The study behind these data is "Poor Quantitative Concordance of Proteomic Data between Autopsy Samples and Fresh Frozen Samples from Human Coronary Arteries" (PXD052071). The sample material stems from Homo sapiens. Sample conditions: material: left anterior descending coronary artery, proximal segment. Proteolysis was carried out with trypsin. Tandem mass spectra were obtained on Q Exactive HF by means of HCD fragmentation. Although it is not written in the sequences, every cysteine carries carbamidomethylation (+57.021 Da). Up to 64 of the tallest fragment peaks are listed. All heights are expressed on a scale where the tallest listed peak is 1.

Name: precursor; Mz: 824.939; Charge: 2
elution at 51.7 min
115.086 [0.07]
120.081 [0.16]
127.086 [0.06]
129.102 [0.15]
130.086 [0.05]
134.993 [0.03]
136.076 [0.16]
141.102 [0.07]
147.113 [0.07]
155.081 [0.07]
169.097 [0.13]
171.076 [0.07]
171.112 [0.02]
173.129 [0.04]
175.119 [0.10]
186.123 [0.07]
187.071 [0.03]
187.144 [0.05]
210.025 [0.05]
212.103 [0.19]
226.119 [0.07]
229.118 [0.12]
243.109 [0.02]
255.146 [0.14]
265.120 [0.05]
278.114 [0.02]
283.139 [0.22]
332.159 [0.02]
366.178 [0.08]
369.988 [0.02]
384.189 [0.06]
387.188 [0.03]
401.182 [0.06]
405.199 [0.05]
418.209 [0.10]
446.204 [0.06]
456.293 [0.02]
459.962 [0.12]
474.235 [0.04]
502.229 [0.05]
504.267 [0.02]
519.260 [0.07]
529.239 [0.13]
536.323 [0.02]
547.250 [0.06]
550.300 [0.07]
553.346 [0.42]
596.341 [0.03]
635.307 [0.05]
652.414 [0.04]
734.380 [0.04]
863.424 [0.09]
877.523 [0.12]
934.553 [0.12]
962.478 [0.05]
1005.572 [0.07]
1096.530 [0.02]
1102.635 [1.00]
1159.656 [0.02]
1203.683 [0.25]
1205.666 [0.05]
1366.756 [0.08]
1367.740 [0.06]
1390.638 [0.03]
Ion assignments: y1 at 175.119, y4 at 456.293, y5 at 553.346, y6 at 652.414, y8 at 877.523, y9 at 934.553, y11 at 1102.635, y12 at 1203.683, y13 at 1366.756, b3 at 212.103, b4 at 283.139, b5 at 446.204, b6 at 547.250, b12 at 1096.530, y5-NH3 at 536.323, b6-H2O at 529.239, a4 at 255.146, a5 at 418.209, a6 at 519.260, internal-GP-CO at 127.086, internal-PA-CO at 141.102, internal-GP at 155.081, internal-PA at 169.097, internal-PQ at 226.119, internal-YT at 265.120, internal-PAY at 332.159, internal-PAGPQV at 550.300, immonium Y at 136.076
Sequence: GGPAYTPAGPQVPPLAR (90%)
Explained intensity: 66%
Cleavages seen: 10 of 16
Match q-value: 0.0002
Source protein: LIM domain-binding protein 3 (LDB3, O75112)
Location: 517-533
Taxon: Homo sapiens
Order not fixed by the main ion series: G1-P3, P7-A8, P10-Q11, P14-A16